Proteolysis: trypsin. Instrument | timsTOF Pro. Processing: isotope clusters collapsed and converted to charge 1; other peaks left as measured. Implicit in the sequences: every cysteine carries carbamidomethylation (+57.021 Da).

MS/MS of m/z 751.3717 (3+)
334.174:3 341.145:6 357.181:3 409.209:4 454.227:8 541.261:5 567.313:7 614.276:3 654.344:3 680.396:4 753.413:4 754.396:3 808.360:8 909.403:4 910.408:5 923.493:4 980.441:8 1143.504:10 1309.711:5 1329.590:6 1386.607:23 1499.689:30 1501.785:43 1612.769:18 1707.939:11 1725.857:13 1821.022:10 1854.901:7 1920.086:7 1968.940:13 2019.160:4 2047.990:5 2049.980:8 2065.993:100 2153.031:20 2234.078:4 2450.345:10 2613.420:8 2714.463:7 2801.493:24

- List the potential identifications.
  - VSPNELILGWYATGHDITEH	firm

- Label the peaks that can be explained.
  {"341.145": "internal-PNE", "454.227": "internal-PNEL", "567.313": "internal-PNELI", "614.276": "y5", "680.396": "internal-PNELIL", "753.413": "b7", "808.360": "y7", "909.403": "y8", "980.441": "y9", "1143.504": "y10", "1329.590": "y11", "1386.607": "y12", "1499.689": "y13", "1612.769": "y14", "1725.857": "y15", "1854.901": "y16", "1968.940": "y17", "2047.990": "y18-H2O", "2065.993": "y18", "2153.031": "y19"}

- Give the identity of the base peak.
  Peak at m/z 2065.993, assigned y18: the last 18 residues (PNELILGWYATGHDITEH), charge 1+.

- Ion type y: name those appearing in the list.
  y5, y7, y8, y9, y10, y11, y12, y13, y14, y15, y16, y17, y18 and y19.